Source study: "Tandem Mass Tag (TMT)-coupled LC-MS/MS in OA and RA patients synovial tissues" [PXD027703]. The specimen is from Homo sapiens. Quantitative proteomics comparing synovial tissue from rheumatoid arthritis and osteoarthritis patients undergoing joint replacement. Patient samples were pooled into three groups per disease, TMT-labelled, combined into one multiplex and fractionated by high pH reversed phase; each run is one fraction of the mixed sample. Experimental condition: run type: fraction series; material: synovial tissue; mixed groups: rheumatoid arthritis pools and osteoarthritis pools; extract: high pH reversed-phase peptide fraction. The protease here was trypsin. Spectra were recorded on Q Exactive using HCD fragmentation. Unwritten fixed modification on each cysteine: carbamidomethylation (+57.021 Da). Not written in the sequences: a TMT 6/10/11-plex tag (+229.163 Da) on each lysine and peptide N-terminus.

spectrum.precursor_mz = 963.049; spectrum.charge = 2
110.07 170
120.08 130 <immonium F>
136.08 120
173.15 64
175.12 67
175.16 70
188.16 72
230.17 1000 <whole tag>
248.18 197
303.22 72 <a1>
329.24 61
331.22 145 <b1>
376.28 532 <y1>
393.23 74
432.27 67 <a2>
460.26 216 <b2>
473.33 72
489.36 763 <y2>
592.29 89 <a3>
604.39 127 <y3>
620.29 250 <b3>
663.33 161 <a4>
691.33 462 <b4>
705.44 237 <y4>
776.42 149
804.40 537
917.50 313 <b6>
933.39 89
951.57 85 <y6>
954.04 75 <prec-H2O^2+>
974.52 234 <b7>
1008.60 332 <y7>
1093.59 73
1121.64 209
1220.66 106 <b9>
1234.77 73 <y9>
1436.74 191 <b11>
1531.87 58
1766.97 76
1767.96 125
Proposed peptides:
1. TECALLGFVTDLK [0.99]
Formula: C81[13C]8H147N17[15N]2O25S; Calculated monoisotopic mass: 1924.0745 Da; Share of listed intensity explained: 71%; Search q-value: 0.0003; Protein's organism: Homo sapiens; Order taken from the database: F8-V9